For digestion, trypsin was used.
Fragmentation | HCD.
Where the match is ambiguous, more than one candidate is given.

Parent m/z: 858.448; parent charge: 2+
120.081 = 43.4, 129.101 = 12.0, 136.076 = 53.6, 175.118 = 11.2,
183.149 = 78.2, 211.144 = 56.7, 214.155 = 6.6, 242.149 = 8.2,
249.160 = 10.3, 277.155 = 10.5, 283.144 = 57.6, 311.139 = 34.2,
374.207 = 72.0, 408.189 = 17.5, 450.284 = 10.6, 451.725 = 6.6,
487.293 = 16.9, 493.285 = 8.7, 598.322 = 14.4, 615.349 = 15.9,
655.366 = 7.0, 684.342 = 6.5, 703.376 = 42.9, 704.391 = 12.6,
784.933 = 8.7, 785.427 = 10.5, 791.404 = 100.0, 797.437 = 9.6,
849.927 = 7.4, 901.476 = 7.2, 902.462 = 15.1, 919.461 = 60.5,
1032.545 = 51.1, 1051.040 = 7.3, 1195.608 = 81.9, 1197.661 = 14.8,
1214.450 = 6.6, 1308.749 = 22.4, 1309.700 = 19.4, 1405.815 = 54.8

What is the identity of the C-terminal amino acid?
It is arginine (R).

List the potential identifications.
FYPIYIQPEDFKR, probability 0.99

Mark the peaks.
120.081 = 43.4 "immonium F", 129.101 = 12.0 "unassigned", 136.076 = 53.6 "immonium Y", 175.118 = 11.2 "y1",
183.149 = 78.2 "int PI-CO", 211.144 = 56.7 "int PI", 214.155 = 6.6 "int IQ-CO", 242.149 = 8.2 "int IQ",
249.160 = 10.3 "int IY-CO", 277.155 = 10.5 "int IY", 283.144 = 57.6 "a2", 311.139 = 34.2 "b2",
374.207 = 72.0 "int YPI", 408.189 = 17.5 "b3", 450.284 = 10.6 "y3", 451.725 = 6.6 "y7-NH3²⁺",
487.293 = 16.9 "int PIYI", 493.285 = 8.7 "unassigned", 598.322 = 14.4 "unassigned", 615.349 = 15.9 "int PIYIQ",
655.366 = 7.0 "unassigned", 684.342 = 6.5 "b5", 703.376 = 42.9 "y11²⁺", 704.391 = 12.6 "unassigned",
784.933 = 8.7 "unassigned", 785.427 = 10.5 "unassigned", 791.404 = 100.0 "y6", 797.437 = 9.6 "unassigned",
849.927 = 7.4 "p-NH3²⁺", 901.476 = 7.2 "unassigned", 902.462 = 15.1 "unassigned", 919.461 = 60.5 "y7",
1032.545 = 51.1 "y8", 1051.040 = 7.3 "unassigned", 1195.608 = 81.9 "y9", 1197.661 = 14.8 "unassigned",
1214.450 = 6.6 "unassigned", 1308.749 = 22.4 "unassigned", 1309.700 = 19.4 "unassigned", 1405.815 = 54.8 "unassigned"